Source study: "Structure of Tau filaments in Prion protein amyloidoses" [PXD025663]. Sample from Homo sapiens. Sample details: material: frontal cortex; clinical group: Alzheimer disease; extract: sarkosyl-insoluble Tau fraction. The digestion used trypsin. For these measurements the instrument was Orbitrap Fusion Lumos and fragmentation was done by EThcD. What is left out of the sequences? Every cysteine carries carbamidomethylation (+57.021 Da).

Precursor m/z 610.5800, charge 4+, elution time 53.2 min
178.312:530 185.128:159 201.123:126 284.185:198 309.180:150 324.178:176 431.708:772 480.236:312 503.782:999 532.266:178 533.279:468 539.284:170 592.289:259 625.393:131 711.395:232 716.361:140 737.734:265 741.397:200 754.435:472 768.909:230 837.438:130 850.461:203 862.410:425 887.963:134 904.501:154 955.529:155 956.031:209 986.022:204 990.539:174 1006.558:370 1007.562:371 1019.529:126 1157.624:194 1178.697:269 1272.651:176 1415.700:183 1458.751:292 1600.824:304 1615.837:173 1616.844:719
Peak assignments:
a2+: 201.123
c13++: 711.395
y20+++: 737.734
c7+: 741.397
c14++: 768.909
z15++: 850.461
c16++: 887.963
z8+: 904.501
z17++: 955.529
z17++ isotope: 956.031
c18++: 986.022
z9+: 1019.529
c11+: 1178.697
Peptide: DLGPMIPLPVKDQDHTVPEPLK - 90%
Modified residues: none
Theoretical neutral mass: 2438.2879 Da
Precursor error: +1.2 ppm
Share of listed intensity explained: 23%
Source protein: Microtubule-associated protein 6 (MAP6, Q96JE9)
Residues: 495-516
Neutral mass: 2438.291 Da